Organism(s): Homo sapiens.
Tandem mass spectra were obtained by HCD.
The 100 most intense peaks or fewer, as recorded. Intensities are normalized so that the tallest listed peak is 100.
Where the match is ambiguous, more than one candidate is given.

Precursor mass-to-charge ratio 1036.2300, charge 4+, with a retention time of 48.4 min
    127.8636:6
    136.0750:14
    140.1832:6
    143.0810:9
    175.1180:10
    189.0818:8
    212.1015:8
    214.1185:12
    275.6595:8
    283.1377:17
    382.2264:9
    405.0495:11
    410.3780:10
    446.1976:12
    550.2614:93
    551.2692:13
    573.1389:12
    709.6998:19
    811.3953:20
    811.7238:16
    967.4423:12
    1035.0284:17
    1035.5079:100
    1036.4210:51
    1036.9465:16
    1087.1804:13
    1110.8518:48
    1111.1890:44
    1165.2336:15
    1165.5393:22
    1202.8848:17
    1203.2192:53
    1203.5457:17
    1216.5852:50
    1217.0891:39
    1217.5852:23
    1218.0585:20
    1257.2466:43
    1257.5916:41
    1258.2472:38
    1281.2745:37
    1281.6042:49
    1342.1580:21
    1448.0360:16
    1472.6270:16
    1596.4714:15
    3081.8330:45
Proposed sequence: AAASAYN[+0.9840]YAEQTMSHLPQVQSTTVTSHLNSTSVDPYDR
ID confidence: very low, 25%
Other possibilities: AAASAYNYAEQTMSHLPQVQSTTVTSHLNSTSVDPYDR at M+1 - very low, 15%; AAASAYNYAEQ[+0.9840]TMSHLPQVQSTTVTSHLNSTSVDPYDR - very low, 15%
Measured neutral mass: 4140.891 Da
Ion assignments for the first candidate: 175.1180: y1 +R, 550.2614: y4 +PYD, 1216.5852: y22++, 811.3953: y22+++, 1203.2192: y32+++, 1281.2745: y34+++ +AY, 143.0810: b2 +AA, 214.1185: b3 +A, 283.1377: b4-H2O, 1218.0585: b23-NH3++, 136.0750: imm. Y, 551.2692: y4 isotope, 811.7238: y22+++ isotope, 1203.5457: y32+++ isotope, 1217.0891: y22++ isotope, 1217.5852: y22++ 2nd isotope, 1281.6042: y34+++ isotope